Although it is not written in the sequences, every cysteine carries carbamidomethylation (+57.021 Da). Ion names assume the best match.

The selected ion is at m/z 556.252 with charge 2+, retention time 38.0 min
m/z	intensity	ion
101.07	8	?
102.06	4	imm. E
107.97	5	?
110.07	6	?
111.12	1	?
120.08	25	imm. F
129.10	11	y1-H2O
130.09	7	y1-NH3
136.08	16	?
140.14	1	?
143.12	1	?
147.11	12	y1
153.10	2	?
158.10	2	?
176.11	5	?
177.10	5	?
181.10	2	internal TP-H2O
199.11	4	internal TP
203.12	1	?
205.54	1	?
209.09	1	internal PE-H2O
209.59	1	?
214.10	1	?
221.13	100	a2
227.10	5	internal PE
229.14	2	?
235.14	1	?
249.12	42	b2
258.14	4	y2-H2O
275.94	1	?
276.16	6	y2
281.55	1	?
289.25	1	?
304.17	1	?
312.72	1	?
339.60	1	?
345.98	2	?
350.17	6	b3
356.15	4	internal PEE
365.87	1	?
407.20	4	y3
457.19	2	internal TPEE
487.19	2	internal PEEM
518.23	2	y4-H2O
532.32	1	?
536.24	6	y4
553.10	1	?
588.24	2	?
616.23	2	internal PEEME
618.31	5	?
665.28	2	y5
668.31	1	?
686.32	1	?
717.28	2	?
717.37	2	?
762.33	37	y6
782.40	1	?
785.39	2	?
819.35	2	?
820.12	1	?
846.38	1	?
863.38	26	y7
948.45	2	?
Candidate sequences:
- TFTPEEMEK (99%)
Mods: none
Monoisotopic mass: 1110.4903 Da
Matched intensity: 77%
Bond coverage: 7 of 8
Order not shown by the fragments: T1-F2

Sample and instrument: The sample analysed here came from Homo sapiens. Recorded for this sample: material: cells; method: Q Exactive LC-MS/MS. Method used for fragmentation: HCD.